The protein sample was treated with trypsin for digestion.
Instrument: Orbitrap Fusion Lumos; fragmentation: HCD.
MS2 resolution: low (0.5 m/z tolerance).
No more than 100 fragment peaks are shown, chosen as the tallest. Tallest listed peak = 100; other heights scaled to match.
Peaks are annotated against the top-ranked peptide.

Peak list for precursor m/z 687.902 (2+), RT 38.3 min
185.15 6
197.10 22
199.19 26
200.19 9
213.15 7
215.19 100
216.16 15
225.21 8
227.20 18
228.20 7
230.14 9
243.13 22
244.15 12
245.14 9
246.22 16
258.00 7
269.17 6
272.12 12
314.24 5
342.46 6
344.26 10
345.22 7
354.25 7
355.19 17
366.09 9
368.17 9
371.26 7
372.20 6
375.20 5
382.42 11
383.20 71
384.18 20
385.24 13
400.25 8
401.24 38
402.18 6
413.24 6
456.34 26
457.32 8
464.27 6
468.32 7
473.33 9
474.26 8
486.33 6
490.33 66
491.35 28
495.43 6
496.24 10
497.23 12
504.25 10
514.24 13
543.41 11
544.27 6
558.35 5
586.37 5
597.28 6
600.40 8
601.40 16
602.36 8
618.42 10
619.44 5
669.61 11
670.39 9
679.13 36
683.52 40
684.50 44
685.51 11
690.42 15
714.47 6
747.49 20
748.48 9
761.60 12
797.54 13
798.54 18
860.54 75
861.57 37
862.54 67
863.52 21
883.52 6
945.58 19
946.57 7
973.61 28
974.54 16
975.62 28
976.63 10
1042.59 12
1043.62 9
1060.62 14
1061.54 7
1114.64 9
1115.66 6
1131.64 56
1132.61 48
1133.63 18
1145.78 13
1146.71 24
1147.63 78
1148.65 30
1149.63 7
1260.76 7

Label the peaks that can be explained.
246.22 y2, 456.34 y4, 543.41 y5, 690.42 y6, 761.60 y7, 862.54 y8, 975.62 y9, 1145.78 y11, 230.14 b2, 400.25 b4, 213.15 b2-NH3, 269.17 b3-H2O, 383.20 b4-NH3, 495.43 b5-H2O, 496.24 b5-NH3, 597.28 b6-NH3, 586.37 a6, 679.13 parent-H2O^2+, 384.18 b4-NH3 isotope, 457.32 y4 isotope, 863.52 y8 isotope, 976.63 y9 isotope

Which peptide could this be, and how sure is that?
QTGLITAFSPIVK (confident, 99%)

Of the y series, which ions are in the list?
y2, y4, y5, y6, y7, y8, y9 and y11.